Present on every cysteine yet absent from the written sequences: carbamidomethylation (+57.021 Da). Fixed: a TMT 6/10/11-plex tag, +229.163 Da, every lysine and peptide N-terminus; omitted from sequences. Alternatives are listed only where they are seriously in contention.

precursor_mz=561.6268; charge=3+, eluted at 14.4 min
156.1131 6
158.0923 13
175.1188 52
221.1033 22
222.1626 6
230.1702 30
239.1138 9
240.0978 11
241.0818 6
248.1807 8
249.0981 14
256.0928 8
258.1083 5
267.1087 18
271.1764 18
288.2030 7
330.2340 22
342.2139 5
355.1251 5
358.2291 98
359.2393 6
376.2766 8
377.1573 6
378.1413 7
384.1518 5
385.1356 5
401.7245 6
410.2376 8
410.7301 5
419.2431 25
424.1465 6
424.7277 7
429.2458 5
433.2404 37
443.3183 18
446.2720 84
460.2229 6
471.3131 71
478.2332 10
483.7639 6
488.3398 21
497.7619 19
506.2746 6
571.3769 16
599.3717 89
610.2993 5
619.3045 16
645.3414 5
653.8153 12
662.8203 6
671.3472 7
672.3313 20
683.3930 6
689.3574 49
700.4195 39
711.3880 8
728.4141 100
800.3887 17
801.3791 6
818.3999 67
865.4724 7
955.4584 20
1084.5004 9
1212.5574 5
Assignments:
y1	175.1188
y2	288.2030
y3	359.2393
y4	446.2720
y6	689.3574
y7	818.3999
y8	955.4584
y8++	478.2332
y9	1084.5004
y10	1212.5574
b1	358.2291
b2	471.3131
b3	599.3717
b4	728.4141
b5	865.4724
b5++	433.2404
b6++	497.7619
b8++	619.3045
b9++	662.8203
y1-NH3	158.0923
y2-NH3	271.1764
y3-NH3	342.2139
y4-NH3	429.2458
y6-H2O	671.3472
y6-NH3	672.3313
y7-H2O	800.3887
y7-NH3	801.3791
b4-NH3	711.3880
b5-NH3++	424.7277
b8-H2O++	610.2993
b9-H2O++	653.8153
a1	330.2340
a2	443.3183
a3	571.3769
a4	700.4195
int(EH-CO)	239.1138
int(QE-H2O)	240.0978
int(EH-H2O)	249.0981
int(QE)	258.1083
int(EH)	267.1087
whole tag	230.1702
Peptide call: QIQEHEQDSALR
Confidence in the match: 0.99
Alternatives: n/a
Modified residues: only the fixed ones | Theoretical neutral mass: 1681.8587 Da | Precursor error: -0.0 ppm | Matched intensity: 85% | Precursor neutral mass: 1681.859 Da | Order not shown by the fragments: Q7-D8

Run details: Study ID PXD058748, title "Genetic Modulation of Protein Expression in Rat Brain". This one is from Rattus norvegicus. The protein sample was treated with trypsin for digestion. Fragmentation by HCD; spectra measured on Orbitrap Fusion.